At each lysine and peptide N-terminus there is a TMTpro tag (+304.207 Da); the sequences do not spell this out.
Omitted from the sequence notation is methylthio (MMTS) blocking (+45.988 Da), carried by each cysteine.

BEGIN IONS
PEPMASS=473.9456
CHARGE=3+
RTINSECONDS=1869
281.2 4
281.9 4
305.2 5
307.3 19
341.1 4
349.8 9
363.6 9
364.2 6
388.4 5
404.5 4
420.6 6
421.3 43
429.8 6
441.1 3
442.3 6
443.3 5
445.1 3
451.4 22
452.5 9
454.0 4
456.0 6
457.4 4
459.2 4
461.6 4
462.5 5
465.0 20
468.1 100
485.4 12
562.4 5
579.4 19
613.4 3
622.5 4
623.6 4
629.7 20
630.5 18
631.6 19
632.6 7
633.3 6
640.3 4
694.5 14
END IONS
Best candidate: HGNLDQK 0.99
Molecular formula: C49[13C]14H104N14[15N]4O18 | Theoretical neutral mass: 1418.8127 Da | Precursor mass error: +1.6 ppm | Source protein: A-kinase anchor protein 11 (AKAP11, Q9UKA4) | Precursor neutral mass: 1418.815 Da
Annotation: 307.3: b3++, 363.6: b4++, 404.5: y4++, 421.3: b5++, 442.3: b1, 451.4: y1, 468.1: p-H2O+++, 485.4: b6++, 579.4: y2, 613.4: b3, 694.5: y3

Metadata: Sample source (organism): Homo sapiens. Recorded for this sample: strain: neuroblastoma cell line expressing inducible ALK-BirA*; material: cells; extract: streptavidin pull-down of biotinylated proteins. Digestion: trypsin. Instrument used: Orbitrap Fusion Lumos. Fragmentation used: CID. MS2 resolution: low (0.5 m/z tolerance).